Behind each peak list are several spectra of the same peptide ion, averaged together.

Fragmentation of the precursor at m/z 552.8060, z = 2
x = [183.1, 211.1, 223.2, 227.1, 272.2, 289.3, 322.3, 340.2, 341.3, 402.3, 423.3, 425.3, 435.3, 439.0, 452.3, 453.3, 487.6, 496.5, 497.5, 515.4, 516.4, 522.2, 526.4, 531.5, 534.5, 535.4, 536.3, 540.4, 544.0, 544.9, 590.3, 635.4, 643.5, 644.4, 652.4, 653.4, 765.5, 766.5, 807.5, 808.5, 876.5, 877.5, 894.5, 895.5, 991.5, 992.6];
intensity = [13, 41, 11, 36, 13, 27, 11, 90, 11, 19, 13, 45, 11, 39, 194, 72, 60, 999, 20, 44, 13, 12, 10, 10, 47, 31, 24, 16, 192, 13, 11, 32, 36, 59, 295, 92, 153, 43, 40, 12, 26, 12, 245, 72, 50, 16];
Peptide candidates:
#1 LPELTVYNR 99%
Modifications: none; Formula: C50H81N13O15; Explained intensity: 77%
Peak assignments: y2 = 289.3, y3 = 452.3, y5 = 652.4, y6 = 765.5, y7 = 894.5, y8 = 991.5, y8(2+) = 496.5, b2 = 211.1, b3 = 340.2, b4 = 453.3, y7-H2O = 876.5, a4 = 425.3, precursor-H2O(2+) = 544.0, y6 isotope = 766.5, y7 isotope = 895.5, y8 isotope = 992.6

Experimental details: Sample origin: Gallus gallus. Fragmentation was carried out by CID. Fragment m/z values are accurate only to about 0.5.